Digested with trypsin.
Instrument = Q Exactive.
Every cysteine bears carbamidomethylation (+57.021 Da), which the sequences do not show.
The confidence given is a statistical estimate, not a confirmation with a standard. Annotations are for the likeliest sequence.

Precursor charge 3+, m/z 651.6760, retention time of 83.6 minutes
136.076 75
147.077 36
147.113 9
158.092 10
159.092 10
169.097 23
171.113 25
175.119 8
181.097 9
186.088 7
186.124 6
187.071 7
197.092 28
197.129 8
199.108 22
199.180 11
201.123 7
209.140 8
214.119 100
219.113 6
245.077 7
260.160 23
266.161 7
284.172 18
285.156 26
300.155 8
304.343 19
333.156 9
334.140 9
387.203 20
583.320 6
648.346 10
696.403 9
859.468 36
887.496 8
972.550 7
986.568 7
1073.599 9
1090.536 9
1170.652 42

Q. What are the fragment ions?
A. [(147.11, "y1"), (284.17, "y2"), (583.32, "y5"), (696.40, "y6"), (859.47, "y7"), (972.55, "y8"), (1073.60, "y9"), (1170.65, "y10"), (214.12, "b2"), (285.16, "b3"), (266.16, "y2-H2O"), (197.09, "b2-NH3"), (186.12, "a2"), (158.09, "int NA-CO"), (171.11, "int TP-CO"), (181.10, "int TP-H2O"), (186.09, "int NA"), (187.07, "int DA"), (199.11, "int TP"), (219.11, "int AF"), (300.16, "int TPT"), (333.16, "int NAF"), (136.08, "imm. Y")]

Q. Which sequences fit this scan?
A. VNAFYSTPTIYLDALHK 0.99